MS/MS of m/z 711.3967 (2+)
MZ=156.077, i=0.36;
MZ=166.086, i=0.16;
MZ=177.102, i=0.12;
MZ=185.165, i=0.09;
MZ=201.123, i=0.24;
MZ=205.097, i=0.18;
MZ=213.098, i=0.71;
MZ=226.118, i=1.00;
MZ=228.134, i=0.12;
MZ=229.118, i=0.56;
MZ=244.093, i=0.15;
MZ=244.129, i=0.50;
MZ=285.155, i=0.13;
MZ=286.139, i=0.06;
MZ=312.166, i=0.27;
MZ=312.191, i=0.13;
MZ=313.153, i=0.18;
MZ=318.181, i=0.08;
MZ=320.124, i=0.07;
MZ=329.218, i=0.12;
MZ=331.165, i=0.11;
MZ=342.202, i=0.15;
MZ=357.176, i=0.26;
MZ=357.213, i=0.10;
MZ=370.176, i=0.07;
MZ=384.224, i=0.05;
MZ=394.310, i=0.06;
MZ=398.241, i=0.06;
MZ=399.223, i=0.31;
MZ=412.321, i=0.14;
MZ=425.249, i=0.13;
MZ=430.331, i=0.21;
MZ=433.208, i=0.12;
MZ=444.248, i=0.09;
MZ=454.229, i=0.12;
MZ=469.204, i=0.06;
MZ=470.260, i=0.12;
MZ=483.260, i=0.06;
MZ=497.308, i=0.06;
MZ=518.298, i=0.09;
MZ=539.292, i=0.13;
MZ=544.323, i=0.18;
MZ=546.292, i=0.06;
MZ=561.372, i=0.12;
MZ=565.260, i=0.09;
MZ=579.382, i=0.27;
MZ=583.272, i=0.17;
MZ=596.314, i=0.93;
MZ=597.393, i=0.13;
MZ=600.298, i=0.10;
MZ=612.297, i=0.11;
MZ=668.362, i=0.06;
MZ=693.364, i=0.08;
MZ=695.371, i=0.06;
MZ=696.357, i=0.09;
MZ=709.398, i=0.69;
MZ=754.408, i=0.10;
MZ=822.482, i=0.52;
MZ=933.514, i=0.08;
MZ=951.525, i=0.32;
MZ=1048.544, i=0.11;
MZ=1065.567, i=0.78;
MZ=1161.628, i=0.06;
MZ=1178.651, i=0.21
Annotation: 156.077 [y1], 213.098 [y2], 226.118 [b3-H2O], 228.134 [internal IN], 244.093 [internal NE], 244.129 [b3], 285.155 [internal IGN], 312.166 [y3], 329.218 [a4], 357.176 [internal INE], 357.213 [b4], 384.224 [internal GNLV], 398.241 [internal LIGN], 425.249 [y4], 454.229 [b5-NH3], 470.260 [internal INEL], 539.292 [y5], 583.272 [b6-NH3], 596.314 [y6], 600.298 [b6], 695.371 [b7-H2O], 696.357 [b7-NH3], 709.398 [y7], 822.482 [y8], 933.514 [y9-H2O], 951.525 [y9], 1048.544 [y10-NH3], 1065.567 [y10], 1161.628 [y11-NH3], 1178.651 [y11]
Peptide call: GSVINELIGNLVGH
Confidence: strong
Mods: none; Chemical formula: C62H104N18O20; Theoretical neutral mass: 1420.7674 Da; Precursor error: +8.0 ppm; Bond coverage: 11 of 13; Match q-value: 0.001; Source protein: Derlin-1 (DERL1, Q9BUN8); Organism: Homo sapiens; Order not shown by the fragments: G1-V3

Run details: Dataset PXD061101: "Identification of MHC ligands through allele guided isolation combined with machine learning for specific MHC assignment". Taxonomy: Homo sapiens. The study tests how the acetonitrile concentration used to elute MHC class I ligands from C18 cartridges changes which ligands are recovered, including modified peptides and allele-specific ligands. Immunoprecipitated MHC eluates from one cell line lysate were split and eluted with 5%, 20%, 35%, 50% acetonitrile or a sequential mix. The data also support a new MHC class I ligand prediction algorithm. Sample details: strain: LP-1; material: cell line MHC class I immunopeptides; extract: sequential acetonitrile elution (mix). No protease was used to prepare these peptides. Instrument: Q Exactive; fragmentation: HCD.